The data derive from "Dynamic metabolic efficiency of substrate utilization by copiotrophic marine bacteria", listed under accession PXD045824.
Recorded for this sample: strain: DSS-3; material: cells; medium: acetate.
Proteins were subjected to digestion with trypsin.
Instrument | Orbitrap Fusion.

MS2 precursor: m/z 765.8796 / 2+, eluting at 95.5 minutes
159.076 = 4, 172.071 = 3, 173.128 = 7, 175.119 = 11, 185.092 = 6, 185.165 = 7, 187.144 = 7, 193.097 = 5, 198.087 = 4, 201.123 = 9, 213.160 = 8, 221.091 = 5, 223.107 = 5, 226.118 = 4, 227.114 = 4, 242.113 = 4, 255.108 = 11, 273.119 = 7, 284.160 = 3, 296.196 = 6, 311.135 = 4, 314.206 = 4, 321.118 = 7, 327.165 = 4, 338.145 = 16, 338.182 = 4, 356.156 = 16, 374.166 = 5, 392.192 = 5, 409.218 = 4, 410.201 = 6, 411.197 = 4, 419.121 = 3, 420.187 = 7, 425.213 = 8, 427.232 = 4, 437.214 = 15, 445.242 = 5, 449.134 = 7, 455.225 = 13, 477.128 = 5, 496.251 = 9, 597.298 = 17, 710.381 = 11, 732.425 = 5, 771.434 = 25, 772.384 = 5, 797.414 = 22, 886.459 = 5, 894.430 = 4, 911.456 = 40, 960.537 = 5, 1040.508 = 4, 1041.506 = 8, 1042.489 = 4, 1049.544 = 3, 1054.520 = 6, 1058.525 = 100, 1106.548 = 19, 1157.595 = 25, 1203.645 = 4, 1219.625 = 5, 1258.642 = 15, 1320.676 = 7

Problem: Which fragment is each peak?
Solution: 175.12 = y1, 338.18 = y2, 425.21 = y3, 496.25 = y4, 597.30 = y5, 710.38 = y6, 797.41 = y7, 911.46 = y8, 1058.53 = y9, 1157.60 = y10, 1258.64 = y11, 172.07 = b3, 273.12 = b4, 374.17 = b5, 1106.55 = b12, 894.43 = y8-NH3, 1040.51 = y9-H2O, 1041.51 = y9-NH3, 255.11 = b4-H2O, 356.16 = b5-H2O, 455.23 = b6-H2O, 159.08 = GT internal, 173.13 = TV-CO internal, 201.12 = TV internal

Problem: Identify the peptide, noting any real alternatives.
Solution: GGGTTVFNSLTASYR (99%)

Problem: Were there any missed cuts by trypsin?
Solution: No.